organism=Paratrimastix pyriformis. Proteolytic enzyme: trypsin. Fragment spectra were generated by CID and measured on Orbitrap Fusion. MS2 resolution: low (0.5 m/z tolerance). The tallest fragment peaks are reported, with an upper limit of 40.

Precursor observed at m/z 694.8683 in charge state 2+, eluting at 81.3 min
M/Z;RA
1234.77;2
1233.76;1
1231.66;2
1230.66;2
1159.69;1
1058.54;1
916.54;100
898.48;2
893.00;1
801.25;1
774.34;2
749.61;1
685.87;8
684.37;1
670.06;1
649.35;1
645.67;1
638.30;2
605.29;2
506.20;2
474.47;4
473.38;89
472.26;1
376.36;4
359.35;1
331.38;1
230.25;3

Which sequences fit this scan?
- (tmt)-TC(cam)FYDPK(tmt): 99%

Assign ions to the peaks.
| m/z | ion |
|---|---|
| 376.36 | y1 |
| 473.38 | y2 |
| 474.47 | y2 13C |
| 685.87 | precursor-18^2 |
| 916.54 | b5 |